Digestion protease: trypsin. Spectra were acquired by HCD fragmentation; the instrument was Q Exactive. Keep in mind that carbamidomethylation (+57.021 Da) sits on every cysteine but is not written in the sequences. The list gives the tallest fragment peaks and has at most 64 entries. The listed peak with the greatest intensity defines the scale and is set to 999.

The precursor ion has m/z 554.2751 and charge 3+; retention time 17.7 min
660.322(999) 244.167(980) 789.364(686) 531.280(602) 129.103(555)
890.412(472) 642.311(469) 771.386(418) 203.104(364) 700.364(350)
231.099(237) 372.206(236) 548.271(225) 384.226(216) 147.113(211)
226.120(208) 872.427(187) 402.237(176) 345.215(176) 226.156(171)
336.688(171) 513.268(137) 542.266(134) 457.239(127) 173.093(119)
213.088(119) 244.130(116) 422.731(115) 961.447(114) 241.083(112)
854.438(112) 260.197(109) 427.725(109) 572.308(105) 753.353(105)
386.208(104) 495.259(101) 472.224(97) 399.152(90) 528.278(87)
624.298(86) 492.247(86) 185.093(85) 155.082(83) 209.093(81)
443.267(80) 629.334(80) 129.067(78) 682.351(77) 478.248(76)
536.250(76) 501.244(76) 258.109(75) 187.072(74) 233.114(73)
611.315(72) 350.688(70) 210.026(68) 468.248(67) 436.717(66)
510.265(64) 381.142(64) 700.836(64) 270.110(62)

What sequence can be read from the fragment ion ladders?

Precursor: m/z 554.2751; charge: 3+; neutral mass: 1659.803 Da.

Reading from the C-terminal end, the y series starts at water plus a proton (19.018):
y1 147.113: +128.095 = K
y2 244.167: +97.054 = P
y3 345.215: +101.048 = T
y4 402.237: +57.022 = G
y5 531.280: +129.043 = E
y6 660.322: +129.042 = E
y7 789.364: +129.042 = E
y8 890.412: +101.048 = T
y9 961.447: +71.035 = A
From the last y ion to the intact peptide (MH+): 699.36 = unidentified residues

b series, reading in from the N-terminus, initial value a proton (1.007):
b2 244.130: +243.123 = a gap consistent with D + K, or R + S
b4 443.267: +199.137 = a gap consistent with A + K
b5 572.308: +129.041 = E
b6 629.334: +57.026 = G
b7 700.364: +71.030 = A

Partial sequence: <243.123><199.137>EGAATEEEGTPK.

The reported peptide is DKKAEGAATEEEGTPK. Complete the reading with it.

DK weighs 243.122, for the gap of 243.123.
KA weighs 199.132, for the gap of 199.137.
Whole peptide: calculated 1659.795 Da, measured 1659.803.

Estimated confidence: firm
Identified fragments:
| m/z | ion |
|---|---|
| 660.322 | y6 |
| 244.167 | y2 |
| 789.364 | y7 |
| 531.280 | y5 |
| 129.103 | y1-18 |
| 890.412 | y8 |
| 642.311 | y6-18 |
| 203.104 | internal TE-28 |
| 700.364 | b7 |
| 231.099 | internal TE |
| 548.271 | prec-18^3+ |
| 384.226 | y4-18 |
| 147.113 | y1 |
| 226.120 | b2-18 |
| 402.237 | y4 |
| 345.215 | y3 |
| 226.156 | y2-18 |
| 513.268 | y5-18 |
| 173.093 | internal AT |
| 213.088 | internal TE-18 |
| 244.130 | b2 |
| 961.447 | y9 |
| 854.438 | b9-18 |
| 427.725 | b9-18^2+ |
| 572.308 | b5 |
| 386.208 | b8^2+ |
| 472.224 | y9-18^2+ |
| 492.247 | b10-18^2+ |
| 155.082 | internal AT-18 |
| 443.267 | b4 |
| 629.334 | b6 |
| 129.067 | internal GA |
| 682.351 | b7-18 |
| 536.250 | y11-18^2+ |
| 501.244 | b10^2+ |
| 258.109 | internal AEG |
| 187.072 | internal EG |
| 611.315 | b6-18 |
| 350.688 | b7^2+ |
| 700.836 | y14-17^2+ |